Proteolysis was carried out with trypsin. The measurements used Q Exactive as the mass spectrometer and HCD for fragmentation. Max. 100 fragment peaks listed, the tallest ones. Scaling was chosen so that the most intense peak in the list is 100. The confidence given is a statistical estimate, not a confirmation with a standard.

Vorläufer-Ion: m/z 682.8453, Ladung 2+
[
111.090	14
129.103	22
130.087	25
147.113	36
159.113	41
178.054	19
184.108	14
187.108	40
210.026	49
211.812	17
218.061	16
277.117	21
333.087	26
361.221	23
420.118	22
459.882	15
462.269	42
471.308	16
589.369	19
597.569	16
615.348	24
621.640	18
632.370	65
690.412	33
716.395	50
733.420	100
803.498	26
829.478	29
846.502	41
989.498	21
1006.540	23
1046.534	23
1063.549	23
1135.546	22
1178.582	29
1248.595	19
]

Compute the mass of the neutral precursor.
1363.676 Da, found by subtracting 1.00728 from the m/z and multiplying the difference by 2.

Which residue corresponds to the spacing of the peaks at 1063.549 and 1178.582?
Delta = 115.033; match: aspartate (D) (residue mass 115.027).

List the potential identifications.
VSDGC[Carbamidomethyl]ITGLTGR[Deamidated]K
Estimated confidence: 90%

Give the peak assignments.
{"129.103": "y1-H2O", "130.087": "y1-NH3", "147.113": "y1", "159.113": "a2", "187.108": "b2", "218.061": "GC[Carbamidomethyl] internal", "333.087": "DGC[Carbamidomethyl] internal", "361.221": "y3", "420.118": "SDGC[Carbamidomethyl] internal", "462.269": "y4", "615.348": "y6-NH3", "632.370": "y6", "716.395": "y7-NH3", "733.420": "y7", "829.478": "y8-NH3", "846.502": "y8", "989.498": "y9-NH3", "1006.540": "y9", "1046.534": "y10-NH3", "1063.549": "y10", "1178.582": "y11", "1248.595": "y12-NH3"}

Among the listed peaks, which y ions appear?
y1, y3, y4, y6, y7, y8, y9, y10 and y11.

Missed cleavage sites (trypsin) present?
Missed cleavages: none.